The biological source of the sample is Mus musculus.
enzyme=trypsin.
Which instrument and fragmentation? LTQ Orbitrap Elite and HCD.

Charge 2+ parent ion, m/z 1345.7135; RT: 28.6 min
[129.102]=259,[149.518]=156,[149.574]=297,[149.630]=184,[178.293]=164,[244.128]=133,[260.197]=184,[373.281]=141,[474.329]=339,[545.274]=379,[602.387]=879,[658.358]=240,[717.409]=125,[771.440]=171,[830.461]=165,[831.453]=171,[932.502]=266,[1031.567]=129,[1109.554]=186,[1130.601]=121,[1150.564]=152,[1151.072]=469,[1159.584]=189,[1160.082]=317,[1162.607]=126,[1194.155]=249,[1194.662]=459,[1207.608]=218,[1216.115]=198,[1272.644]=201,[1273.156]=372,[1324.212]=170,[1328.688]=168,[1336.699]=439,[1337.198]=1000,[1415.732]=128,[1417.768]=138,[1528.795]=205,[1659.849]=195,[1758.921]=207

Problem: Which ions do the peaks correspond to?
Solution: 1337.20 prec-NH3^2 | 602.39 y6 | 1151.07 b23-NH3^2 | 1194.66 y23^2+i | 1336.70 prec-H2O^2 | 545.27 b5 | 1273.16 b25^2+i | 474.33 y4 | 1160.08 b23^2+i | 932.50 y9 | 129.10 y1-H2O | 1194.16 y23^2 | 658.36 b6 | 1207.61 b24-NH3^2 | 1758.92 b17 | 1528.80 b15 | 1272.64 b25^2 | 1216.12 b24^2 | 1659.85 b16 | 1159.58 b23^2 | 260.20 y2 | 771.44 b7 | 831.45 y8 | 1150.56 b23-H2O^2 | 373.28 y3 | 1417.77 y14 | 244.13 int(DK) | 1031.57 y10 | 1415.73 b14 | 1162.61 y11 | 717.41 y7

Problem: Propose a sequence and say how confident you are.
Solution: GMDKILLSSGRDAALMVTNDGATILK - 99%

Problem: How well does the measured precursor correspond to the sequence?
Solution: A theoretical m/z of 1345.7144 puts the error at -0.7 ppm.

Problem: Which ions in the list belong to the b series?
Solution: b5, b6, b7, b14, b15, b16, b17, b23, b24 and b25.

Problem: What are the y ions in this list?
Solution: y2, y3, y4, y6, y7, y8, y9, y10, y11, y14 and y23.

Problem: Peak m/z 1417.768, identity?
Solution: m/z 1417.768 is identified as y14, representing the last 14 residues (AALMVTNDGATILK), charge 1+.